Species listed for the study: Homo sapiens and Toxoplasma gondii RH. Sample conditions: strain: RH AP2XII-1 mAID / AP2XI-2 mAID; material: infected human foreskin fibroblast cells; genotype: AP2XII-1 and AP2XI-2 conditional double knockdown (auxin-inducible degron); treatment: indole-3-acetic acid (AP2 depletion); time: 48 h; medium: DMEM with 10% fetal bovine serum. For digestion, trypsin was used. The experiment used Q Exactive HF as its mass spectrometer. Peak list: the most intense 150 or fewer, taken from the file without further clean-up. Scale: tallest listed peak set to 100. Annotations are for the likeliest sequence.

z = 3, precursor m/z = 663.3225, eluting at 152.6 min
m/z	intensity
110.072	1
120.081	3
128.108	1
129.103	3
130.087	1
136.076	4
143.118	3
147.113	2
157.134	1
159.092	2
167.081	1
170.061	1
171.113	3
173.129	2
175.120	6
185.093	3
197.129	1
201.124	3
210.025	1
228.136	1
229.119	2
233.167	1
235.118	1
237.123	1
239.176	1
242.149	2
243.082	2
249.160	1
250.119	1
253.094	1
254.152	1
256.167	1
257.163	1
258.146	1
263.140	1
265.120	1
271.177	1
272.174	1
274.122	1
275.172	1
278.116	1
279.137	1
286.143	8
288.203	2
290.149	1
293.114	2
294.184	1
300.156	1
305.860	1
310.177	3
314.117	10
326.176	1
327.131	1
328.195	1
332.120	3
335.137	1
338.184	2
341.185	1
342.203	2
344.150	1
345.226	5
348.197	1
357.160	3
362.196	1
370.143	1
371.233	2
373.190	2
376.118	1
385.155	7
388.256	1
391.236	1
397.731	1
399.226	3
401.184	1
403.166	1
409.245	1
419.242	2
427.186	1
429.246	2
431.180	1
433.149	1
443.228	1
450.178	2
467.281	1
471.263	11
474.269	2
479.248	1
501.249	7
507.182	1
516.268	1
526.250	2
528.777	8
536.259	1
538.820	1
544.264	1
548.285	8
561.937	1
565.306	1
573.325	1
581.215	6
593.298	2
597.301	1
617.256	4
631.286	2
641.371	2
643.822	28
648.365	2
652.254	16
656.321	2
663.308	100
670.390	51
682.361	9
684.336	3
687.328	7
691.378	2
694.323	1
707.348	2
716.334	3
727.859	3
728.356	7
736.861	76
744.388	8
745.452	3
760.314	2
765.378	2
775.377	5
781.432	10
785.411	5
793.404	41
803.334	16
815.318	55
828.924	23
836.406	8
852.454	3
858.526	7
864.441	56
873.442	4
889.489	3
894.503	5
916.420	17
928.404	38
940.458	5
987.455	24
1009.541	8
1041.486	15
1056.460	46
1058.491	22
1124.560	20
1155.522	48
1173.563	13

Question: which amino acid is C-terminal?
That is arginine (R).

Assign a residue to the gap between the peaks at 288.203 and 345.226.
The distance between the peaks is 57.023, which fits the residue mass of glycine (G), 57.021.

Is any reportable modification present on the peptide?
No reportable modification.

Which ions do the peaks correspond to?
175.12 y1, 288.20 y2, 345.23 y3, 474.27 y4, 670.39 y6, 785.41 y7, 471.26 y8^2, 528.78 y9^2, 593.30 y10^2, 643.82 y11^2, 736.86 y12^2, 793.40 y13^2, 828.92 y14^2, 864.44 y15^2, 403.17 b4, 271.18 y2-NH3, 328.20 y3-NH3, 727.86 y12-H2O^2, 728.36 y12-NH3^2, 243.08 b2-H2O, 314.12 b3-H2O, 385.16 b4-H2O, 256.17 internal AAL, 274.12 internal MAA, 286.14 internal VEG, 300.16 internal EGL, 399.23 internal VEGL, 159.09 Imm-W

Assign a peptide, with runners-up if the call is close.
- EMAALWTEDRDPVEGLR	very high

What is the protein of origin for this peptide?
Peptidase M16 inactive domain-containing protein (TGVEG_227948, V4ZKE2, Toxoplasma gondii), residues 648 to 664 (not unique: other genes encoding it, 1).

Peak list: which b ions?
b4.

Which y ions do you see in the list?
y1, y2, y3, y4, y6, y7, y8, y9, y10, y11, y12, y13, y14 and y15.

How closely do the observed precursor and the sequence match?
The calculated m/z equals 663.3229; accordingly, the error equals -0.6 ppm.